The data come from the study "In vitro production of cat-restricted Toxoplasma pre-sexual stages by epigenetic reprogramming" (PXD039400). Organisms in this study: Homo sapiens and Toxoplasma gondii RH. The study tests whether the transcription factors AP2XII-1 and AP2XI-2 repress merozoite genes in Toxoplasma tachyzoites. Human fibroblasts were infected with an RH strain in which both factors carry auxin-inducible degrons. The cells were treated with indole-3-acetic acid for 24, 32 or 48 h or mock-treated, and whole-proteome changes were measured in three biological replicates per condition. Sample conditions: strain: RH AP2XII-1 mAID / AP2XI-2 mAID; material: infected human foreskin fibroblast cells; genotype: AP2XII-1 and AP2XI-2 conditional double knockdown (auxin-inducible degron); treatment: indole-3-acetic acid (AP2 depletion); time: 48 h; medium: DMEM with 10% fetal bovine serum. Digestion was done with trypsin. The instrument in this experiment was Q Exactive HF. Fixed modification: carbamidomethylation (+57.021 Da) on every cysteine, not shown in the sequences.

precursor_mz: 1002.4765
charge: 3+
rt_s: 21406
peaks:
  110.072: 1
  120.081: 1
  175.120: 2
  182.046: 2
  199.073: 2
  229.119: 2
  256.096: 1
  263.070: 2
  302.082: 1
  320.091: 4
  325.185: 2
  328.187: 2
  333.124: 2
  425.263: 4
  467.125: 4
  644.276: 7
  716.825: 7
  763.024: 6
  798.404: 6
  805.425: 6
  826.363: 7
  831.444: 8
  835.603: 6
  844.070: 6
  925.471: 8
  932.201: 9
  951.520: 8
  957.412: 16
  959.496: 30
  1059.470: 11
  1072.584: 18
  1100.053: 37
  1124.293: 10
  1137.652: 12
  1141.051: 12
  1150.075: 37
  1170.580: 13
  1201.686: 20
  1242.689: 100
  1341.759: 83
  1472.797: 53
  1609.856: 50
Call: DM(ox)GM(ox)QIVTEETEHMVGLLELYEHLR (high, 99%)
PTMs: oxidation on M2 and oxidation on M4 | Formula: C128H205N33O44S3 | Precursor mass error: +3.2 ppm | Bonds covered: 12 of 24 | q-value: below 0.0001 | Protein match: Cytochrome c oxidase, putative (BN1205_039200, B6KPB2) | Protein positions: 147-171 | Species: Toxoplasma gondii | Order not fixed by the main ion series: D1-M2, Q5-V7, T8-E12, G16-L17, E19-E22, H23-L24
Peak identities: 110.072 [imm. H], 175.120 [y1], 199.073 [b2-64], 263.070 [b2], 302.082 [b3-18], 320.091 [b3], 333.124 [int(GM(ox)Q)], 425.263 [y3], 467.125 [b4], 644.276 [b6-64], 805.425 [y13^2], 959.496 [y7], 1072.584 [y8], 1100.053 [y18^2], 1242.689 [y10], 1341.759 [y11], 1472.797 [y12], 1609.856 [y13]